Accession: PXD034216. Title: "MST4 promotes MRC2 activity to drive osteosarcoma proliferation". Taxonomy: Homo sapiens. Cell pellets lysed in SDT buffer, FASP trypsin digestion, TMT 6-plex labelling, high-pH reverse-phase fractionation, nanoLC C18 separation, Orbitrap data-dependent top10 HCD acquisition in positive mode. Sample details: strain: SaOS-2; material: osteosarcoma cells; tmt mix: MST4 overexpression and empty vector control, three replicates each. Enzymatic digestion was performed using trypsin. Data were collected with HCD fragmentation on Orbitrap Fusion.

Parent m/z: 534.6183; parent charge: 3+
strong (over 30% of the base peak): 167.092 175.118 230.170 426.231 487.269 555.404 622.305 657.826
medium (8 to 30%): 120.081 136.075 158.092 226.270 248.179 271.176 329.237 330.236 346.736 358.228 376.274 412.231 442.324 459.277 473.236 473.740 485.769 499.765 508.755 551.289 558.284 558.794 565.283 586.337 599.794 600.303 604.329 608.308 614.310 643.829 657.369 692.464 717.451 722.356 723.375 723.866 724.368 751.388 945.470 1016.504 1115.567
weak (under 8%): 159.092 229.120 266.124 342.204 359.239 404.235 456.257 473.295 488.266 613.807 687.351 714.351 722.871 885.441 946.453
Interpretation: (tmt)-GAEVAH(cam)FMNALR
Confidence: highly likely, 90%
Formula: C67[13C]4H113N20[15N]O19S
Calculated monoisotopic mass: 1600.8347 Da
Mass error: -1.0 ppm
Ions assigned:
175.118 → y1
359.239 → y3
604.329 → y5
751.388 → y6
945.470 → y7
473.236 → y7++
1016.504 → y8
508.755 → y8++
1115.567 → y9
558.284 → y9++
358.228 → b2
487.269 → b3
586.337 → b4
657.369 → b5
426.231 → b6++
499.765 → b7++
565.283 → b8++
622.305 → b9++
657.826 → b10++
158.092 → y1-NH3
271.176 → y2-NH3
456.257 → y4-NH3
330.236 → a2
459.277 → a3
266.124 → int. AH(cam)
120.081 → immonium F
230.170 → cleaved tag
473.740 → y7++ M+1